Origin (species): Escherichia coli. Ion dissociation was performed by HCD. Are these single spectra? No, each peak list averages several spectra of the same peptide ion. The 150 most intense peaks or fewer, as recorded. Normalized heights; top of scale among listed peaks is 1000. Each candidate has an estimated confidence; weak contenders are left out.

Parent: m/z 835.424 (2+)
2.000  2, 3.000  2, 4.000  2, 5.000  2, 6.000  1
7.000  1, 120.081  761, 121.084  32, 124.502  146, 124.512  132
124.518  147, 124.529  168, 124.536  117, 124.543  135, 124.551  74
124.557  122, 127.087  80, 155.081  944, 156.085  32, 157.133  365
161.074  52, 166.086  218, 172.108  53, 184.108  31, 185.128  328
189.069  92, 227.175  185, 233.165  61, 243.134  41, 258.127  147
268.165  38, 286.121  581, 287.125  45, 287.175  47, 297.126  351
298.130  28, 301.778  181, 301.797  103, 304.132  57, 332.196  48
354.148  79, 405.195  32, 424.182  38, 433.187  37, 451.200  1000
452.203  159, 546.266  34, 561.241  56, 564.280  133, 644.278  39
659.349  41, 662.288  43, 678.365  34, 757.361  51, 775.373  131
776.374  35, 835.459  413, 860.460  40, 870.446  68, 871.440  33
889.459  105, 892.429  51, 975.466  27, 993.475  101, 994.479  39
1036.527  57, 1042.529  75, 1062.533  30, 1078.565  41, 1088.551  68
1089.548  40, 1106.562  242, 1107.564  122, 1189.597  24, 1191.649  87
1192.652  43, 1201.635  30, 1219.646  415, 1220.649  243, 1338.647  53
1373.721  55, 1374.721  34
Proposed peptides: {"AIFPNPDHTLLPGMF": 0.99}
Modifications: none
Formula: C79H116N18O20S
Bonds covered: 9 of 14
Protein match: Multidrug efflux pump subunit AcrA (acrA, P0AE06)
Position in protein: 278-292
Residues the ladder does not order: A1-I2, P4-H8
Explained peaks:
immonium F 120.08
immonium F isotope 121.08
internal-PG-CO 127.09
internal-PG 155.08
internal-PG isotope 156.09
a2 157.13
internal-GM-CO 161.07
y1 166.09
b2 185.13
internal-GM 189.07
internal-LL 227.18
internal-LPG 268.17
internal-PGM 286.12
internal-PGM isotope 287.13
y2 297.13
y2 isotope 298.13
b3 332.20
y3 354.15
internal-PNPD 424.18
y4-H2O 433.19
y4 451.20
y4 isotope 452.20
internal-PNPDH 561.24
y5 564.28
internal-PNPDHT 662.29
b8 892.43
b9-H2O 975.47
b9 993.48
b9 isotope 994.48
a10 1078.57
b10-H2O 1088.55
b10-H2O isotope 1089.55
b10 1106.56
b10 isotope 1107.56
a11 1191.65
a11 isotope 1192.65
b11-H2O 1201.64
b11 1219.65
b11 isotope 1220.65
y12 1338.65
b13 1373.72
b13 isotope 1374.72